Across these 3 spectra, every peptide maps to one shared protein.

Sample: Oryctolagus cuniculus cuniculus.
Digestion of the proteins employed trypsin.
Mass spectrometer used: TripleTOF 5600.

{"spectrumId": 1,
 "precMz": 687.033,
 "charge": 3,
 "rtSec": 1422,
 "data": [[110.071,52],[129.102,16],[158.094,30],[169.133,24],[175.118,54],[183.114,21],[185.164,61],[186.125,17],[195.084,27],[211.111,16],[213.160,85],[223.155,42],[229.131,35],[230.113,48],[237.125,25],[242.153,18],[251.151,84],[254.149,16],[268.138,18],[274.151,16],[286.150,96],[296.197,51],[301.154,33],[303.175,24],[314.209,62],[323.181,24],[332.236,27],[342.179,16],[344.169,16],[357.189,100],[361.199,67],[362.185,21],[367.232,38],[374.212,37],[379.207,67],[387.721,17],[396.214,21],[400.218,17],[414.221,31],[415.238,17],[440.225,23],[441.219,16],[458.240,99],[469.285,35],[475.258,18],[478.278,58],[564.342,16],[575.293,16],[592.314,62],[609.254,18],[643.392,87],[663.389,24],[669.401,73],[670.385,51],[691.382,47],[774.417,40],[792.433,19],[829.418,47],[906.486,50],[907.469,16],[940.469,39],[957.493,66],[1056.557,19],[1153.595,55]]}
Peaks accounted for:
m/z 469.285: y4
m/z 669.401: y6 +SL
m/z 957.493: y8 +QC[+57.0215]
m/z 1056.557: y9 +V
m/z 1153.595: y10 +P
m/z 251.151: b2 +HL
m/z 379.207: b3 +Q
m/z 478.278: b4 +V
m/z 592.314: b5 +N
m/z 691.382: b6 +V
m/z 792.433: b7 +T
m/z 906.486: b8 +N
m/z 129.102: y1-H2O
m/z 940.469: y8-NH3
m/z 361.199: b3-H2O
m/z 362.185: b3-NH3
m/z 575.293: b5-NH3
m/z 774.417: b7-H2O
m/z 387.721: b7-H2O^2+
m/z 223.155: a2
m/z 663.389: a6
m/z 323.181: internal-HGK
m/z 110.071: H immonium
Best match: HLQVNVTNPVQC[+57.0215]SLHGKK [0.99]

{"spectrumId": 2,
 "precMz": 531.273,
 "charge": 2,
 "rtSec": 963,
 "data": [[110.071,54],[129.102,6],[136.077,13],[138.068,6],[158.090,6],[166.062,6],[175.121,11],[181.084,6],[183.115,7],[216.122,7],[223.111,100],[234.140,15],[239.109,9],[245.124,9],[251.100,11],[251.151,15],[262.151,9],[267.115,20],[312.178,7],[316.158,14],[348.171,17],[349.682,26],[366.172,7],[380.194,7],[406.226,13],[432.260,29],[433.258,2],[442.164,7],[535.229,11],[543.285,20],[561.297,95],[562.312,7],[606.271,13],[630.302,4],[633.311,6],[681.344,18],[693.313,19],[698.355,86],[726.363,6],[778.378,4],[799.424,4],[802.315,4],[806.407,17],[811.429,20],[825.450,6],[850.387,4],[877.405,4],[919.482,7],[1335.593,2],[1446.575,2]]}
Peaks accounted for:
m/z 175.121: y1 +R
m/z 262.151: y2 +S
m/z 432.260: y4 +VA
m/z 561.297: y5 +E
m/z 698.355: y6 +H
m/z 349.682: y6^2+
m/z 811.429: y7 +I
m/z 406.226: y7^2+
m/z 251.100: b2 +SY
m/z 158.090: y1-NH3
m/z 245.124: y2-NH3
m/z 316.158: y3-NH3
m/z 543.285: y5-H2O
m/z 681.344: y6-NH3
m/z 223.111: a2
m/z 251.151: internal-IH
m/z 380.194: internal-IHE
m/z 110.071: H immonium
m/z 136.077: Y immonium
Best match: SYIHEVASR [0.99]

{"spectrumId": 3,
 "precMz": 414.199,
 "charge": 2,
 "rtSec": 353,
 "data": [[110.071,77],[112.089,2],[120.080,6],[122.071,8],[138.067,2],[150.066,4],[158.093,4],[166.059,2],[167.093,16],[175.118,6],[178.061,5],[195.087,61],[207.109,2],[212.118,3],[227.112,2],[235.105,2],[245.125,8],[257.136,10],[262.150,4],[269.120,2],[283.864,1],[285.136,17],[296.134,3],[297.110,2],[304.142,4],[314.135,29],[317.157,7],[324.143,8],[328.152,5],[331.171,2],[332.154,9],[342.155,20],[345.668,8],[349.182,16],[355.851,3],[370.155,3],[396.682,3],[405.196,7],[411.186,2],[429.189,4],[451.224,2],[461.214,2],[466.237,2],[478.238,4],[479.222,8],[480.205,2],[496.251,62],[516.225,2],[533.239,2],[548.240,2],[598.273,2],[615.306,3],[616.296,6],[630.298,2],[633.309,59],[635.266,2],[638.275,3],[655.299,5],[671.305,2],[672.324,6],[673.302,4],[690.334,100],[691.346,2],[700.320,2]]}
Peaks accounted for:
m/z 175.118: y1 +R
m/z 262.150: y2 +S
m/z 349.182: y3 +S
m/z 496.251: y4 +F
m/z 633.309: y5 +H
m/z 317.157: y5^2+
m/z 690.334: y6 +G
m/z 345.668: y6^2+
m/z 195.087: b2 +HG
m/z 158.093: y1-NH3
m/z 245.125: y2-NH3
m/z 331.171: y3-H2O
m/z 332.154: y3-NH3
m/z 478.238: y4-H2O
m/z 615.306: y5-H2O
m/z 672.324: y6-H2O
m/z 673.302: y6-NH3
m/z 314.135: b3-H2O
m/z 548.240: b5-H2O
m/z 635.266: b6-H2O
m/z 167.093: a2
m/z 405.196: precursor-H2O^2+
m/z 235.105: internal-FS
m/z 285.136: internal-HF
m/z 342.155: internal-GHF
m/z 429.189: internal-GHFS
m/z 110.071: H immonium
m/z 120.080: F immonium
Best match: HGHFSSR [0.99]

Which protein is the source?
Unconventional myosin-Id (MYO1D, G1SVB5).

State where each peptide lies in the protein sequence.
HGHFSSR (497-503), SYIHEVASR (753-761), HLQVNVTNPVQCSLHGKK (974-991).

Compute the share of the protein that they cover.
34 of its 1021 residues (3%).